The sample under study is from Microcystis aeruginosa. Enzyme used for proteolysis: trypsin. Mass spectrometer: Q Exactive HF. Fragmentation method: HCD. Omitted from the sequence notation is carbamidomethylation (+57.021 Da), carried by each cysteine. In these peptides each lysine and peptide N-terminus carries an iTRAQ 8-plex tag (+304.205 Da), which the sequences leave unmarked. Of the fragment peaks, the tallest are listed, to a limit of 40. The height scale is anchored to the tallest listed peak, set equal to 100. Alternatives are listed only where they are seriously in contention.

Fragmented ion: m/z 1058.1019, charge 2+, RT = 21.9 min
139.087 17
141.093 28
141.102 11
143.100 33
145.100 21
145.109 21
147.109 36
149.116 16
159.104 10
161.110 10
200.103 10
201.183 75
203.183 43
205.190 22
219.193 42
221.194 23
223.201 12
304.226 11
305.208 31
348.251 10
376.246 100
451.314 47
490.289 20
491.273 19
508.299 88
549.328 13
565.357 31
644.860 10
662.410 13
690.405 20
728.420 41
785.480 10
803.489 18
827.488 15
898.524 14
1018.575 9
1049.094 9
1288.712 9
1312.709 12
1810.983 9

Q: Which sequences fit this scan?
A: ANSLISGAAQAVYNK (99%)

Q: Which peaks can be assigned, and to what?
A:
200.103	int(GAA)
305.208	cleaved tag
348.251	a1
376.246	b1
451.314	y1
490.289	b2
549.328	a3
565.357	y2
662.410	a4
690.405	b4
728.420	y3
785.480	b5-H2O
803.489	b5
827.488	y4
898.524	y5
1018.575	b8
1049.094	precursor-H2O^2+
1288.712	b11
1312.709	y10

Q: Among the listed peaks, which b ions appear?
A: b1, b2, b4, b5, b8 and b11.

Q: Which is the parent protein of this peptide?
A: Phycocyanin alpha subunit (cpcA1, B0JHB6), residues 48 to 62.

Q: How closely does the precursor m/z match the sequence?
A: The theoretical value, m/z 1058.1045, yields a relative error of -2.5 ppm.